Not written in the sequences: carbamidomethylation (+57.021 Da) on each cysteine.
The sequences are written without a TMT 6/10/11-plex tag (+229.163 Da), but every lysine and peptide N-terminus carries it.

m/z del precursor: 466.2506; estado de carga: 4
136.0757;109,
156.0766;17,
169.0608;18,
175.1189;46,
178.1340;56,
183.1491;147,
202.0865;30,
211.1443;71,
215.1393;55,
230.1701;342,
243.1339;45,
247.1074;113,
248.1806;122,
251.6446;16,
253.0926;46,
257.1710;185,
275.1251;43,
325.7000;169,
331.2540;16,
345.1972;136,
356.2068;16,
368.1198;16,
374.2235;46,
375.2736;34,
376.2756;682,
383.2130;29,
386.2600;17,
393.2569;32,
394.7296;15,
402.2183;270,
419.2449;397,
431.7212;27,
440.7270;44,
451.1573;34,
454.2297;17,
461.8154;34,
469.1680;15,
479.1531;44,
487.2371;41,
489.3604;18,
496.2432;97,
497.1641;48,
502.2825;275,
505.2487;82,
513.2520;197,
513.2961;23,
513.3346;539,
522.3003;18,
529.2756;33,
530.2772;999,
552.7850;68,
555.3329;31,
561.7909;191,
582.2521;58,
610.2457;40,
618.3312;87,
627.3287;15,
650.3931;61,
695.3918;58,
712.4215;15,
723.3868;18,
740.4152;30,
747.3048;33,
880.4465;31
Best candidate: DGQPLLEDDHHK (0.99)
Mods: only the fixed ones
Elemental formula: C75[13C]8H130N20[15N]2O26
Calculated mass: 1860.9736 Da
Protein match: Hemicentin-1 (HMCN1, Q96RW7)
Position in protein: 2909-2920
Species: Homo sapiens
Measured neutral mass: 1860.973 Da
Order not fixed by the main ion series: none
Fragment matches: 376.2756 is y1 +K, 513.3346 is y2 +H, 257.1710 is y2²⁺, 650.3931 is y3 +H, 325.7000 is y3²⁺, 383.2130 is y4²⁺ +D, 880.4465 is y5 +D, 440.7270 is y5²⁺, 505.2487 is y6²⁺ +E, 561.7909 is y7²⁺ +L, 618.3312 is y8²⁺ +L, 345.1972 is b1 +D, 402.2183 is b2 +G, 530.2772 is b3 +Q, 627.3287 is b4 +P, 740.4152 is b5 +L, 496.2432 is b11³⁺, 431.7212 is y5-H2O²⁺, 552.7850 is y7-H2O²⁺, 513.2520 is b3-NH3, 723.3868 is b5-NH3, 374.2235 is a2, 502.2825 is a3, 712.4215 is a5, 183.1491 is int. PL-CO, 211.1443 is int. PL, 215.1393 is int. LE-CO, 243.1339 is int. LE, 253.0926 is int. DH, 275.1251 is int. HH, 368.1198 is int. DDH, 497.1641 is int. EDDH, 230.1701 is tag ion

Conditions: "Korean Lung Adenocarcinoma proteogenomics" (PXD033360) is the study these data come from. This sample is of Homo sapiens origin. Experimental condition: material: lung tissue; clinical group: never-smoker lung adenocarcinoma without EGFR or ALK alteration; extract: tryptic peptides, high-pH reversed-phase fraction, global proteome; fraction: 11. Digested with trypsin. Spectra were acquired by HCD fragmentation; the instrument was Q Exactive.